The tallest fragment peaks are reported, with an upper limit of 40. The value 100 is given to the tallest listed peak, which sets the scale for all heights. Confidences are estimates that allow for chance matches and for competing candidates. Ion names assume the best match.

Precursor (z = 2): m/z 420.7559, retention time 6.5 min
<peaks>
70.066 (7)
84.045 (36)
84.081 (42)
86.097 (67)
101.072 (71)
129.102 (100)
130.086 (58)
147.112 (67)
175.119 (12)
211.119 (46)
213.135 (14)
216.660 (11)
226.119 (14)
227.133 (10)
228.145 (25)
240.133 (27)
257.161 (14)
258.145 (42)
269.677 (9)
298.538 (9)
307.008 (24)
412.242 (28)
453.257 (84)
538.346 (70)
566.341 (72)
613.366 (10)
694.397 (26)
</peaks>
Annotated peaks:
147.112,y1 +K
613.366,y5
228.145,b2 +AR
453.257,b4 +PQ
227.133,b4^2
566.341,b5 +I
694.397,b6 +Q
129.102,y1-H2O
130.086,y1-NH3
257.161,y2-H2O
258.145,y2-NH3
211.119,b2-NH3
538.346,a5
412.242,precursor-NH3^2
226.119,internal-PQ
70.066,P immonium
84.045,Q-NH3 immonium
84.081,K-NH3 immonium
86.097,L/I immonium
101.072,Q immonium
Match: ARPQIQK
P(correct): 99%
Close rivals: -
Modified residues: none
Molecular formula: C36H65N13O10
Calculated monoisotopic mass: 839.4977 Da
Share of listed intensity explained: 89%

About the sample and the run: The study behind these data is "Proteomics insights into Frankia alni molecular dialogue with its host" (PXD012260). This one is from Frankia alni ACN14a. Sample details: strain: ACN14a. The enzyme used for digestion was trypsin. Mass spectrometer used: Q Exactive.